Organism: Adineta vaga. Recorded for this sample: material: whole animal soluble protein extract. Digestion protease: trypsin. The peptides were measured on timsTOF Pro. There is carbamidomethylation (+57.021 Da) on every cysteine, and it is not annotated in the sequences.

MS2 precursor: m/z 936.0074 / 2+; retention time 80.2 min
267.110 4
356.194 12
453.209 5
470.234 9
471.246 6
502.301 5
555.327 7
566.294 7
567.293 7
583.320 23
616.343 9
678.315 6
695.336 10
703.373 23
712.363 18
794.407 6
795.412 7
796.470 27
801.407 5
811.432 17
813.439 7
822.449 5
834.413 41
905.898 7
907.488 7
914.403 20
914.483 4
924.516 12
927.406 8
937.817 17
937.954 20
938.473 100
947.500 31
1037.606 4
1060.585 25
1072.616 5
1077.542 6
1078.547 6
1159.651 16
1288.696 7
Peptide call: NLQNLEVLIMSNNQLK
Estimated probability: 0.99
Mods: none; Calculated mass: 1869.9982 Da; Explained intensity: 54%; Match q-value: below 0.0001; Measured neutral mass: 1870.000 Da; Order not fixed by the main ion series: N1-L2, N13-K16
Explained peaks: 356.194 -> b3; 453.209 -> b4-NH3; 470.234 -> b4; 502.301 -> y4; 555.327 -> a5; 566.294 -> b5-NH3; 583.320 -> b5; 616.343 -> y5; 695.336 -> b6-NH3; 703.373 -> y6; 712.363 -> b6; 794.407 -> b7-NH3; 811.432 -> b7; 813.439 -> y14-H2O²⁺; 822.449 -> y14²⁺; 834.413 -> y7; 907.488 -> b8-NH3; 924.516 -> b8; 947.500 -> y8; 1037.606 -> b9; 1060.585 -> y9; 1159.651 -> y10; 1288.696 -> y11